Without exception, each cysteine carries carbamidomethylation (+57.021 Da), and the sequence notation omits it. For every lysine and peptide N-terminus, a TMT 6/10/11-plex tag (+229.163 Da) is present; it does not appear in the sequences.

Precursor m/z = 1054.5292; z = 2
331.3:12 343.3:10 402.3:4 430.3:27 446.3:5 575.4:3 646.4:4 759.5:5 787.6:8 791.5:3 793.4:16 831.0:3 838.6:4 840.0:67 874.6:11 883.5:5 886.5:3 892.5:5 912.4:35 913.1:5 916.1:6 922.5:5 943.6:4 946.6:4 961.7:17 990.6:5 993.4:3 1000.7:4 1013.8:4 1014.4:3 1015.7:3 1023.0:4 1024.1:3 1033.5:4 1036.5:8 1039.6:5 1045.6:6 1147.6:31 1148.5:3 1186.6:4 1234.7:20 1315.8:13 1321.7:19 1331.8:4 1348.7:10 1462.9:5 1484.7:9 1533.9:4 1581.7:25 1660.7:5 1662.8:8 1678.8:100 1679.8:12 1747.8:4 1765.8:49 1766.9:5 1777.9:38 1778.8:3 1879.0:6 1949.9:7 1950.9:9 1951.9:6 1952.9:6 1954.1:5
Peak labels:
- 331.3: y3+
- 446.3: y4+
- 575.4: y5+
- 646.4: y6+
- 793.4: y7+
- 922.5: y8+
- 1147.6: y10+
- 1234.7: y11+
- 1321.7: y12+
- 1484.7: y13+
- 1581.7: y14+
- 791.5: y14++
- 1678.8: y15+
- 840.0: y15++
- 1765.8: y16+
- 883.5: y16++
- 343.3: b1+
- 430.3: b2+
- 787.6: b5+
- 874.6: b6+
- 961.7: b7+
- 1186.6: b9+
- 1315.8: b10+
- 1462.9: b11+
- 1533.9: b12+
- 1662.8: b13+
- 1777.9: b14+
- 1033.5: y9-NH3+
- 1660.7: y15-H2O+
- 831.0: y15-H2O++
- 1747.8: y16-H2O+
- 943.6: b7-H2O+
- 402.3: a2+
- 759.5: a5+
- 1045.6: parent-H2O++
- 1148.5: y10+ M+1
- 1679.8: y15+ M+1
- 1766.9: y16+ M+1
- 1778.8: b14+ M+1
Candidate: LSPPYSSPQEFAQ(deam)DVGR
Estimated confidence: 0.99
Lower-ranked matches: -
Mods: deamidation on Q13
Molecular formula: C91[13C]4H143N22[15N]O31
Calculated monoisotopic mass: 2107.0425 Da
Bonds covered: 13 of 16
Taxon: Homo sapiens
Precursor neutral mass: 2107.044 Da
Stretches of unproven order: P8-Q9, V15-R17

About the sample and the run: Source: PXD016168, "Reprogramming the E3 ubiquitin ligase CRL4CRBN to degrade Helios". Sample source (organism): Homo sapiens. The proteins underwent trypsin digestion. The peptide ions were fragmented by CID; the mass spectrometer was Orbitrap Fusion Lumos. Expect fragment mass errors of up to 0.5 m/z.